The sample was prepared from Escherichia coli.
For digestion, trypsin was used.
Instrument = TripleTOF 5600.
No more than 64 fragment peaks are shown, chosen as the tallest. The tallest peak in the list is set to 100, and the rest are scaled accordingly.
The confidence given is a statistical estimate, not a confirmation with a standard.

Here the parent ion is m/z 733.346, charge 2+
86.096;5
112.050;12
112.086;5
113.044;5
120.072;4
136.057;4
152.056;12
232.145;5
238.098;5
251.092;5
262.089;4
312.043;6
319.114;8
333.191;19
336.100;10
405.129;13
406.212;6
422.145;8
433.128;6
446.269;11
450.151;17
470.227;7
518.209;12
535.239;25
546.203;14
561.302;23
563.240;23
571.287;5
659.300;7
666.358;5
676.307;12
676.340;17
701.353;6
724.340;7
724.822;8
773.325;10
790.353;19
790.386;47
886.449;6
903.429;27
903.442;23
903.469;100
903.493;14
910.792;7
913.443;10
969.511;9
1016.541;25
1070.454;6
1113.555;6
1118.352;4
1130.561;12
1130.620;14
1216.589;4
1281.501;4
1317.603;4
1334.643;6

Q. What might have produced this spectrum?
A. MGM[Oxidation]NIINDDITGR (85%); else M[Oxidation]GMNIINDDITGR (15%)

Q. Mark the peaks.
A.
  86.096 L/I immonium
  112.086 R-NH3 immonium
  232.145 y2
  333.191 y3
  336.100 b3
  433.128 b4-NH3
  446.269 y4
  450.151 b4
  535.239 a5
  546.203 b5-NH3
  561.302 y5
  563.240 b5
  659.300 b6-NH3
  676.307 b6
  724.340 prec-H2O++
  724.822 prec-NH3++
  773.325 b7-NH3
  790.353 b7
  903.442 y8
  1016.541 y9
  1113.555 y10-NH3
  1130.561 y10
  1317.603 y12-NH3
  1334.643 y12

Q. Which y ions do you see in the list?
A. y2, y3, y4, y5, y8, y9, y10 and y12.

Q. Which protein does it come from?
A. Protein/nucleic acid deglycase HchA (hchA, Q8XB78), residues 238 to 250.

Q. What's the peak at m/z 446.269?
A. m/z 446.269 corresponds to y4, i.e. the last 4 residues (ITGR), charge 1+.